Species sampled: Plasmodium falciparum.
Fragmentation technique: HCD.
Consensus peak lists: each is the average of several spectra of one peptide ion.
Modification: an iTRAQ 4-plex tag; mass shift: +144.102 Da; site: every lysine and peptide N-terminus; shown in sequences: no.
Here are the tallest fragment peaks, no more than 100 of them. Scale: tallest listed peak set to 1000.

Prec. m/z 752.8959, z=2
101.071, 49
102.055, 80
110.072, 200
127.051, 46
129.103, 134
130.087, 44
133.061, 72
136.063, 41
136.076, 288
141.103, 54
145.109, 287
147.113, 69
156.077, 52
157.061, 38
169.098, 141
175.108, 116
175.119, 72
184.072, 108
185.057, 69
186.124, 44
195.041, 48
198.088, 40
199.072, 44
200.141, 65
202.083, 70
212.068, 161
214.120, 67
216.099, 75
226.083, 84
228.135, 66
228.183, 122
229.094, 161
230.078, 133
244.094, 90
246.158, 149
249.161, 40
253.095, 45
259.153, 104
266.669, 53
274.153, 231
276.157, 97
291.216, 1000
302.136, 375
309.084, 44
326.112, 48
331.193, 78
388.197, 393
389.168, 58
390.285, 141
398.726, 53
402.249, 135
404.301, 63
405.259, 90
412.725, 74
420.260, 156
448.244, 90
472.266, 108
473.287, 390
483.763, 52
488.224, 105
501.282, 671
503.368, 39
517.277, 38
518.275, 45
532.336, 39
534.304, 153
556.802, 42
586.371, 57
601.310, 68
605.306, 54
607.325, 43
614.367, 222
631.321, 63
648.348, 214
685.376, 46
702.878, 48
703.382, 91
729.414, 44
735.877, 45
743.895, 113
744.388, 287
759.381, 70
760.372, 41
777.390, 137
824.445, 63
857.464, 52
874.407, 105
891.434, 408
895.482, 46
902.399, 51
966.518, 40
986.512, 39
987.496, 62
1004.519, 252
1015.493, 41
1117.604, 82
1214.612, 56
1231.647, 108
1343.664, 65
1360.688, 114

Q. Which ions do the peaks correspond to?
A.
y1+ +K	291.216
y2+ +E	420.260
y3+ +N	534.304
y4+ +N	648.348
y5+ +E	777.390
y6+ +N	891.434
y7+ +L	1004.519
y8+ +L	1117.604
y9+ +N	1231.647
b1+ +E	274.153
b2+ +N	388.197
b3+ +L	501.282
b4+ +L	614.367
y2-H2O+	402.249
y3-NH3+	517.277
y4-NH3+	631.321
y5-H2O+	759.381
y6-NH3+	874.407
y7-H2O+	986.512
y7-NH3+	987.496
y9-H2O++	607.325
a1+	246.158
a3+	473.287
a4+	586.371
prec-H2O++	743.895
prec-NH3++	744.388
internal NL-CO	200.141
internal NE-CO	216.099
internal NE-H2O	226.083
internal NL	228.135
internal NN	229.094
internal NE	244.094
immonium E	102.055
cleaved tag	145.109
y5-H2O+ isotope	760.372

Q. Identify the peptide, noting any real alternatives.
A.
1) ENLLNENNEK: 99%

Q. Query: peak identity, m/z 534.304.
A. That's y3+ at m/z 534.304, in other words the last 3 residues (NEK), charge 1+.

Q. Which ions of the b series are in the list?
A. b1, b2, b3 and b4.

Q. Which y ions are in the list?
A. y1, y2, y3, y4, y5, y6, y7, y8 and y9.